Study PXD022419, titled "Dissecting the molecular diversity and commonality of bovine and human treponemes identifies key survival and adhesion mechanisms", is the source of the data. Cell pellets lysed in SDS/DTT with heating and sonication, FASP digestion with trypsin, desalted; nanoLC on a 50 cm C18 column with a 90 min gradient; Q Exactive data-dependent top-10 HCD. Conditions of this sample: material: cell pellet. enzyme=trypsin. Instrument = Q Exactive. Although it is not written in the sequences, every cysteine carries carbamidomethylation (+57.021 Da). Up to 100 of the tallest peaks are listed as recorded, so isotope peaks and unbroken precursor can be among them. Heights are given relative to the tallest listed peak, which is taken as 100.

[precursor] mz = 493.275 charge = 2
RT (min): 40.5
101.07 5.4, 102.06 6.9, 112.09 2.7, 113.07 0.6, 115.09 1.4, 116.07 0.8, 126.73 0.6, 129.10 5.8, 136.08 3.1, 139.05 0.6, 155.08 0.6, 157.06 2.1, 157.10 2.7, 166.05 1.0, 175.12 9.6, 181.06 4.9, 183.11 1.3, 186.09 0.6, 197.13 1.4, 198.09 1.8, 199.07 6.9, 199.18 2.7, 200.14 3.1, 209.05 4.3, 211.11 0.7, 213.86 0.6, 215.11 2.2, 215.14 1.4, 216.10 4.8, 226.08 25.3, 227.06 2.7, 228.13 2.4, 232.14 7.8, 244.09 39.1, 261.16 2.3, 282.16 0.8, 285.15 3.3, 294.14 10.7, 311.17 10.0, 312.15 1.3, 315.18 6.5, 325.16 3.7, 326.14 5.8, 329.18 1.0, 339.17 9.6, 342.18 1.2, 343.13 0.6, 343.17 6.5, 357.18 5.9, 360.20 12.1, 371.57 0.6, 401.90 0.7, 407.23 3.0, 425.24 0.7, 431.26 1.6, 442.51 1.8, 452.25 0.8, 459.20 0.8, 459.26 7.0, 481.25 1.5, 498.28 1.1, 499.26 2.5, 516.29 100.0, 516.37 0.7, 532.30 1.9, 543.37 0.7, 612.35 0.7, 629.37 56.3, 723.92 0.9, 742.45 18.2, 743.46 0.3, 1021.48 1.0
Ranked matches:
1. ENLLGVQGR (99%)
Modifications: none
Elemental formula: C41H72N14O14
Theoretical neutral mass: 984.5352 Da
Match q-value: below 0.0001
From protein: Cyclohex-1-ene-1-carbonyl-CoA dehydrogenase (HMPREF9195_00088, A0AA87THK4)
Precursor neutral mass: 984.535 Da
Assignments:
101.07 Q immonium
102.06 a1
112.09 R-17 immonium
129.10 internal GV-28
157.10 internal GV
175.12 y1
186.09 internal QG
200.14 internal NL-28
215.11 y2-17
216.10 a2
226.08 b2-18
227.06 b2-17
228.13 internal NL
232.14 y2
244.09 b2
285.15 internal GVQ
329.18 a3
339.17 b3-18
343.17 y3-17
357.18 b3
360.20 y3
452.25 b4-18
459.26 y4
499.26 y5-17
516.29 y5
612.35 y6-17
629.37 y6
742.45 y7
743.46 y7 M+1